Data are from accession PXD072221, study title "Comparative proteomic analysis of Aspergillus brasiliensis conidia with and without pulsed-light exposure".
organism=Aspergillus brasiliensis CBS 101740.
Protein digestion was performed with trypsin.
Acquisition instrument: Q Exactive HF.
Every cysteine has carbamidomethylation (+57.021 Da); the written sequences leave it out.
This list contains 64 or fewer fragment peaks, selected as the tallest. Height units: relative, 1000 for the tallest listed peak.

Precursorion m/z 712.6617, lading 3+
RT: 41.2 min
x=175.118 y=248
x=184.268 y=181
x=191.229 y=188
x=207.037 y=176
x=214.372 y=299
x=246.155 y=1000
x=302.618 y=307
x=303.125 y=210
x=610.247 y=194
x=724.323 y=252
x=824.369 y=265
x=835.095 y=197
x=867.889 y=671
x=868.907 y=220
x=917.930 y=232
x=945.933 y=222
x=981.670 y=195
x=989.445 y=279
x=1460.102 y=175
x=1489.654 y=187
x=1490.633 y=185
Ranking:
- SASGVSSIVEEDDDDRLDAR (90%)
PTMs: none
Monoisotopic mass: 2134.9614 Da
Precursor mass error: +0.9 ppm
Intensity explained: 54%
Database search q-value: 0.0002
Protein match: Vacuolar protein sorting-associated protein 17 (ASPBRDRAFT_46828, A0A1L9UAB8)
Protein positions: 560-579
Organism: Aspergillus brasiliensis
Neutral mass: 2134.963 Da
Peak annotations:
y1	175.12
y2	246.16
b4	303.13
y12 2+	724.32
y14 2+	824.37
y15 2+	867.89
y17 2+	945.93
y18 2+	989.45